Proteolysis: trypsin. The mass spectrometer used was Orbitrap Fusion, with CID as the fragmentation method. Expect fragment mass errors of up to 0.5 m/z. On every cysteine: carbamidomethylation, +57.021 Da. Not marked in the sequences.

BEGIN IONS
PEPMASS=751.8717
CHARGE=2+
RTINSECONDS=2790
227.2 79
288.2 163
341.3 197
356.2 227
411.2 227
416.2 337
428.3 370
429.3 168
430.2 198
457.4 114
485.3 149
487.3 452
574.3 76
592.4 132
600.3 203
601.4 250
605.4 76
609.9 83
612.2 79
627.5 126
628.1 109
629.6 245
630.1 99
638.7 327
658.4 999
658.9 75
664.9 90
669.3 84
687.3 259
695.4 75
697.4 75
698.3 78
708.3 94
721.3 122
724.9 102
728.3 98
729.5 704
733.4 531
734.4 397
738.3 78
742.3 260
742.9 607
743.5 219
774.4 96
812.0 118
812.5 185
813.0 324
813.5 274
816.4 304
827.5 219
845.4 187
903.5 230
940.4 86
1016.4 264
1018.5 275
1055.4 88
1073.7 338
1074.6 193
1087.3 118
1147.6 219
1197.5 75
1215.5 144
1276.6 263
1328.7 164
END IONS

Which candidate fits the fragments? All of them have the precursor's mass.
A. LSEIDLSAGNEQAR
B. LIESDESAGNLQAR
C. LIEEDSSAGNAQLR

Option C: LIEEDSSAGNAQLR. b and y ions matched to peaks: 3 for A, 17 for B and 25 for C.

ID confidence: 0.99
Annotation: [(227.2, "b2"), (288.2, "y2"), (356.2, "b3"), (416.2, "y3"), (485.3, "b4"), (487.3, "y4"), (574.3, "y11 2+"), (600.3, "b5"), (601.4, "y5"), (638.7, "y12 2+"), (658.4, "y6"), (669.3, "b6-H2O"), (687.3, "b6"), (695.4, "y13 2+"), (729.5, "y7"), (742.9, "p-H2O 2+"), (774.4, "b7"), (816.4, "y8"), (827.5, "b8-H2O"), (845.4, "b8"), (903.5, "y9"), (1016.4, "b10"), (1018.5, "y10"), (1087.3, "b11"), (1147.6, "y11"), (1197.5, "b12-H2O"), (1215.5, "b12"), (1276.6, "y12"), (1328.7, "b13")]